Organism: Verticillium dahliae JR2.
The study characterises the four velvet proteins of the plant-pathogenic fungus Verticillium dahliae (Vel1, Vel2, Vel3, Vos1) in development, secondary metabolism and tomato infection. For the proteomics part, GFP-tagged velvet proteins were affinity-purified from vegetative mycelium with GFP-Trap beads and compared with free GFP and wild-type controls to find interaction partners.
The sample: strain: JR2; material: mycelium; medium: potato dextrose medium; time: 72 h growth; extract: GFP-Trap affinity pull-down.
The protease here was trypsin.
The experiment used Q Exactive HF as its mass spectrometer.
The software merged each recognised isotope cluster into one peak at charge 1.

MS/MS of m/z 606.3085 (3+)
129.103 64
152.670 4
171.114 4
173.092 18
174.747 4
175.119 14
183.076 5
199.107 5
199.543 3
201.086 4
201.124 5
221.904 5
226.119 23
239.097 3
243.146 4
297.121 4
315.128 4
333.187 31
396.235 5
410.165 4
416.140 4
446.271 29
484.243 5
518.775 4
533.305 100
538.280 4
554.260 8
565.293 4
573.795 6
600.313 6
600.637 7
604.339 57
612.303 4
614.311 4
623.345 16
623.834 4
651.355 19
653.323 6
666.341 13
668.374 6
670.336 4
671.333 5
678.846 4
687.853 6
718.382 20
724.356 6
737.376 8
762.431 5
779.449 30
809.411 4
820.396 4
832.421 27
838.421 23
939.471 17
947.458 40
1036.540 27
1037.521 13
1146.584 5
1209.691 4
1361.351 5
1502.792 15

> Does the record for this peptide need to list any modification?
Nope.

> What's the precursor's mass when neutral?
Mass (neutral) 1815.904 Da, computed as (m/z − 1.00728) × 3.

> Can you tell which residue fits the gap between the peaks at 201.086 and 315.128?
The residue mass of asparagine (N) is 114.043, which matches the gap of 114.042.

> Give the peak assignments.
y1 +R = 175.119 | y3 +GT = 333.187 | y4 +I = 446.271 | y5 +S = 533.305 | y6 +A = 604.339 | y7 +N = 718.382 | y8 +N = 832.421 | y9 +D = 947.458 | y10^2 +K = 538.280 | y11 +A = 1146.584 | y11^2 = 573.795 | y13^2 +EV = 687.853 | y14 +K = 1502.792 | b2 +EA = 201.086 | b3 +N = 315.128 | b6 +KEV = 671.333 | y13-H2O^2 = 678.846 | b2-H2O = 183.076 | b3-H2O = 297.121 | b5-H2O = 554.260 | b6-H2O = 653.323 | b7-H2O = 724.356 | b9-H2O^2 = 484.243 | a2 = 173.092 | precursor-H2O^3 = 600.313 | precursor-NH3^3 = 600.637 | int. VA = 171.114 | int. SI = 201.124 | int. NK = 243.146

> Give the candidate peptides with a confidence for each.
EANKEVAKDNNASIGTR (very strong, 99%)

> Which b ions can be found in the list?
b2, b3 and b6.